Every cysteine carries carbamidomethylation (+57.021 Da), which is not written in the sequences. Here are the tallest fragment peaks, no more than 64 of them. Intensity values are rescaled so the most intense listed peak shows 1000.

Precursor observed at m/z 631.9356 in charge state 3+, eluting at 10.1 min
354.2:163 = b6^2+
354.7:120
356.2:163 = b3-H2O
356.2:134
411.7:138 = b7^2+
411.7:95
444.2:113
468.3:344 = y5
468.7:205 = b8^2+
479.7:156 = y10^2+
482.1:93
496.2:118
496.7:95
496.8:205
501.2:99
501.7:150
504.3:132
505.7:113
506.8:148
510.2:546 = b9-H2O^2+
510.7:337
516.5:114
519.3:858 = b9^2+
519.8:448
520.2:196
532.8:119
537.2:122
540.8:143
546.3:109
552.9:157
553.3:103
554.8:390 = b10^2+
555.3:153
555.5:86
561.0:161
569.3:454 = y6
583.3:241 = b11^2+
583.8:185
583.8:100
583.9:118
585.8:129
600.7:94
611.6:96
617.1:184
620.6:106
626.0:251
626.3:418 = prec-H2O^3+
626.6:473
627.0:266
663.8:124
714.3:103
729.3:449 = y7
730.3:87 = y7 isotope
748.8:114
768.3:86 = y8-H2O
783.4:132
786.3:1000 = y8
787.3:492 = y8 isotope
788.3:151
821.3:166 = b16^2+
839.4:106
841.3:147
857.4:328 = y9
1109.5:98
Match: HVHEFGDNTAGCTSAGPH
How sure: 0.99
Alternatives: n/a
Modifications: only the fixed ones
Elemental formula: C78H112N26O28S
Calculated mass: 1892.7860 Da
Error: -0.5 ppm
Explained intensity: 49%
Bonds covered: 9 of 17
Protein match: Superoxide dismutase [Cu-Zn] (SOD1, P00441)
Species: Homo sapiens
Precursor neutral mass: 1892.785 Da
Cleavage: one end was not made by the enzyme

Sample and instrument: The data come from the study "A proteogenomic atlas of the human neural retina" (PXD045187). Source organism: Homo sapiens. Sample details: material: neural retina; clinical group: healthy (no visual impairment). Digestion of the proteins employed chymotrypsin. Tandem mass spectra were obtained on timsTOF Pro 2. Fragments were measured at unit resolution, so match them within 0.5 m/z.